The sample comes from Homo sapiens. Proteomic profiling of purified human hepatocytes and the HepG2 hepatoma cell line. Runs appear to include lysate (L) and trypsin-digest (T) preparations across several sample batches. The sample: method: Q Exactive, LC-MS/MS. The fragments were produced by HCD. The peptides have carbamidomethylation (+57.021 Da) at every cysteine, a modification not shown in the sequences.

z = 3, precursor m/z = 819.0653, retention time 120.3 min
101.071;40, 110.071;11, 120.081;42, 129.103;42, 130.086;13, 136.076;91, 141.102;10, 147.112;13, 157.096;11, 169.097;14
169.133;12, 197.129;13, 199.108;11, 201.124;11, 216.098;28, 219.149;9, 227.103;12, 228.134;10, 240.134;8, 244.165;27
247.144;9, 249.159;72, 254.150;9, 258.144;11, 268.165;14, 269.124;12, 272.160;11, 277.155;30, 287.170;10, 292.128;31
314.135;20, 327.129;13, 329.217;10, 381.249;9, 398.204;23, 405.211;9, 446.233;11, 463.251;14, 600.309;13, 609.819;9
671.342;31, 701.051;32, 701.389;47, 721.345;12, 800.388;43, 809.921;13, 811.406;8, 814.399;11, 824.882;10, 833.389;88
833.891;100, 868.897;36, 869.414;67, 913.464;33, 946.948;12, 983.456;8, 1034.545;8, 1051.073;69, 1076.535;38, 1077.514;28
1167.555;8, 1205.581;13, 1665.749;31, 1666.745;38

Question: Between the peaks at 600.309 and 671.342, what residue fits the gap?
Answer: A difference of 71.033 is observed; it matches alanine (A), residue mass 71.037.

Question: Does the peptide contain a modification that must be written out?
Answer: Nope.

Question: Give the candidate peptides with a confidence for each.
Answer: LYQSAGVAPESFEYIEAHGTGTK (99%)

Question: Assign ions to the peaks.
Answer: 147.11 -> y1, 463.25 -> y5, 600.31 -> y6, 671.34 -> y7, 800.39 -> y8, 913.46 -> y9, 1076.54 -> y10, 1205.58 -> y11, 833.39 -> y15++, 868.90 -> y16++, 946.95 -> y18++, 277.16 -> b2, 405.21 -> b3, 129.10 -> y1-H2O, 130.09 -> y1-NH3, 287.17 -> y3-H2O, 824.88 -> y15-NH3++, 249.16 -> a2, 141.10 -> int(AP-CO), 157.10 -> int(GV), 169.10 -> int(AP), 199.11 -> int(PE-CO), 216.10 -> int(QS), 227.10 -> int(PE), 228.13 -> int(AGV), 268.17 -> int(VAP), 292.13 -> int(YQ), 314.14 -> int(PES), 101.07 -> Imm-Q, 110.07 -> Imm-H, 120.08 -> Imm-F, 136.08 -> Imm-Y, 833.89 -> y15++ isotope